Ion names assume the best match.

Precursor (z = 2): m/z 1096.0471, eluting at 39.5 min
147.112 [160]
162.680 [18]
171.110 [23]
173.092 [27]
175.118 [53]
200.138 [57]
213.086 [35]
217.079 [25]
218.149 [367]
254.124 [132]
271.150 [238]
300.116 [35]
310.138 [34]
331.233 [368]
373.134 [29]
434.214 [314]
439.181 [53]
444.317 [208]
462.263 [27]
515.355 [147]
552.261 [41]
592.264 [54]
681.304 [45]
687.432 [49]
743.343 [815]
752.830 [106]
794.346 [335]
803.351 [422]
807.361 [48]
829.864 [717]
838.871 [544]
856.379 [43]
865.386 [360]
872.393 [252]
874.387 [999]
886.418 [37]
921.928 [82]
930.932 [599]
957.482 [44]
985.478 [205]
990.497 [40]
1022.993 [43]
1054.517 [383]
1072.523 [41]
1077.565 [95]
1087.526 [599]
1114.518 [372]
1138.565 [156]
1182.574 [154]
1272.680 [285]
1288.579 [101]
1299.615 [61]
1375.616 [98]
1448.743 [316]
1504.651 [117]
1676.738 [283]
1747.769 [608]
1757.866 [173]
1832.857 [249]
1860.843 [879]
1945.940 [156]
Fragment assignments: y1 +K (147.112), y2 +A (218.149), y3 +I (331.233), y4 +L (444.317), y5 +A (515.355), y7 +TA (687.432), y11 (1077.565), y14 +EIE (1448.743), y17 +PPD (1757.866), b2 +NR (271.150), b3 +Y (434.214), b6 +PPD (743.343), b7 +E (872.393), b8 +I (985.478), b9 +E (1114.518), b11 +SS (1288.579), b12 +S (1375.616), b13 +E (1504.651), b13++ (752.830), b14++ +T (803.351), b15 +A (1676.738), b15++ (838.871), b16 +A (1747.769), b16++ (874.387), b17 +L (1860.843), b17++ (930.932), b19++ +IA (1022.993), y2-H2O (200.138), b2-NH3 (254.124), b10-H2O++ (592.264), b14-H2O++ (794.346), b15-H2O++ (829.864), b16-H2O++ (865.386), b17-H2O++ (921.928), a8 (957.482), a17 (1832.857), prec-NH3++ (1087.526), internal TA (173.092), internal PD (213.086), internal ES (217.079), internal PPD (310.138), internal PPDE (439.181), internal PPDEI (552.261), internal PPDEIE (681.304)
Candidate: NRYPPDEIESSSETAALIAK
Match probability: 99%
PTMs: none
Calculated monoisotopic mass: 2190.0804 Da
Error: -0.4 ppm
Order not shown by the fragments: N1-R2, P4-D6

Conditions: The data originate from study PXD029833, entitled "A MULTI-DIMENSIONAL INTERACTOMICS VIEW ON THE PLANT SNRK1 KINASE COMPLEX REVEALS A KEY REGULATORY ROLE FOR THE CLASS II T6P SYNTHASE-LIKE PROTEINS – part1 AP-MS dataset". Taxonomy: Arabidopsis thaliana. Proteins were cut into peptides with trypsin.